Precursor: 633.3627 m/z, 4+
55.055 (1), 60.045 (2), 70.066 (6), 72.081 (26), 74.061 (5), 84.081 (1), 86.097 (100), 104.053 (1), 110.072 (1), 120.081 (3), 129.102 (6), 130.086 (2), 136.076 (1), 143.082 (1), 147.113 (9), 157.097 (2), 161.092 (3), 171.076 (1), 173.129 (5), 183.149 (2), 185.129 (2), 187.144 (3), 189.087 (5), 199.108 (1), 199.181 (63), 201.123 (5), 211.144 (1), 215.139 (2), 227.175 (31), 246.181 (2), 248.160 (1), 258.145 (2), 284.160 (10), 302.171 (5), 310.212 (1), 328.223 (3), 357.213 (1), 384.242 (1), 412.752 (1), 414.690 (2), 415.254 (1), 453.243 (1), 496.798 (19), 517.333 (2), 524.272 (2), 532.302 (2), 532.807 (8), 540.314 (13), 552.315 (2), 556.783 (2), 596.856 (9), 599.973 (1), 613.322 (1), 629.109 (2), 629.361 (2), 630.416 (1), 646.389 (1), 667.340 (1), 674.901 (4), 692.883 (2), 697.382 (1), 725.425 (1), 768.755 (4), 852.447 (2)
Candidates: {"LLTITHVDTSTGVLSPAGHIASLVK": "99%"}
Chemical formula: C113H192N30O35; Calculated mass: 2529.4166 Da; Precursor error: +2.0 ppm; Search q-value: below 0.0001; From protein: alanine--glyoxylate transaminase (CNAG_07808, J9VIR0); Organism: Cryptococcus neoformans; Order taken from the database: T5-S10, P16-A17, A21-L23
Assignments:
55.055 1 n/a
60.045 2 immonium S
70.066 6 immonium P
72.081 26 immonium V
74.061 5 y1++
84.081 1 immonium K-NH3
86.097 100 immonium L/I
104.053 1 n/a
110.072 1 immonium H
120.081 3 n/a
129.102 6 y1-H2O
130.086 2 y1-NH3
136.076 1 n/a
143.082 1 n/a
147.113 9 y1
157.097 2 internal GV
161.092 3 internal TS-CO
171.076 1 internal TS-H2O
173.129 5 internal LS-CO
183.149 2 n/a
185.129 2 internal IA
187.144 3 n/a
189.087 5 internal TS
199.108 1 n/a
199.181 63 a2
201.123 5 internal LS
211.144 1 n/a
215.139 2 y4-NH3++
227.175 31 b2
246.181 2 y2
248.160 1 n/a
258.145 2 internal TGV
284.160 10 n/a
302.171 5 n/a
310.212 1 b3-H2O
328.223 3 b3
357.213 1 internal GVLS
384.242 1 y7++
412.752 1 y8++
414.690 2 n/a
415.254 1 n/a
453.243 1 internal TITH
496.798 19 y10++
517.333 2 y5
524.272 2 n/a
532.302 2 n/a
532.807 8 n/a
540.314 13 y11++
552.315 2 n/a
556.783 2 n/a
596.856 9 y12++
599.973 1 n/a
613.322 1 n/a
629.109 2 p-NH3++++
629.361 2 p-NH3++++ 13C
630.416 1 y6
646.389 1 y13++
667.340 1 n/a
674.901 4 y14++
692.883 2 n/a
697.382 1 y21+++
725.425 1 y15++
768.755 4 y23+++
852.447 2 n/a

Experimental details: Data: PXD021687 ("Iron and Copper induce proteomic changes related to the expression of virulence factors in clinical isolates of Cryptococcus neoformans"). Origin (species): Cryptococcus neoformans VNI. Experimental condition: strain: clinical isolate 2807 (VNI); material: cytoplasmic protein extract of yeast cells; medium: minimal medium. The peptides come from proteins digested with trypsin. The measurements were made on Q Exactive HF.